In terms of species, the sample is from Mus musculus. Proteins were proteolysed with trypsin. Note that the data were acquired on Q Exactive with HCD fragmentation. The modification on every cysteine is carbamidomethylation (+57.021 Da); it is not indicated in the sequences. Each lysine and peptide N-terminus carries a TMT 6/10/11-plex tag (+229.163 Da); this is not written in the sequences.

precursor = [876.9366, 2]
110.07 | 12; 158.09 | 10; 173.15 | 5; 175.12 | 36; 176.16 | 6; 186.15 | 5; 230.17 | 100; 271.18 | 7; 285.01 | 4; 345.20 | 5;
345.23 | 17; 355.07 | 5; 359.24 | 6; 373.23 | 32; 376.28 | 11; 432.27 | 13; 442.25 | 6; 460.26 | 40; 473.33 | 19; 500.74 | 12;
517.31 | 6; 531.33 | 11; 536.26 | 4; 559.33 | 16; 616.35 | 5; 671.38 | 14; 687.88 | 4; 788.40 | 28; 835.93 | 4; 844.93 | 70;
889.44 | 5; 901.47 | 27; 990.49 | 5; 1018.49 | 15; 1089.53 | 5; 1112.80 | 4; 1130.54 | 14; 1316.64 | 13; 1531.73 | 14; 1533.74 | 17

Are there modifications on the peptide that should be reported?
Yes, report methylation on E1 and oxidation on M10.

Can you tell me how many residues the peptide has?
Its length is 15 residues.

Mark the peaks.
175.12 → y1
359.24 → y3
517.31 → y5
373.23 → b1
460.26 → b2
559.33 → b3
616.35 → b4
788.40 → b6
889.44 → b7
1018.49 → b8
1089.53 → b9
158.09 → y1-NH3
271.18 → y2-NH3
671.38 → y7-CH4SO
901.47 → y9-CH4SO
1130.54 → y12-CH4SO
1316.64 → y14-CH4SO
442.25 → b2-H2O
345.23 → a1
432.27 → a2
531.33 → a3
990.49 → a8
844.93 → precursor-CH4SO++
230.17 → intact tag

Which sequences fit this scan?
E(+14.02)SVGGDTEAM(+15.99)ASALR (prob. 0.90)

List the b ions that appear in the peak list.
b1, b2, b3, b4, b6, b7, b8 and b9.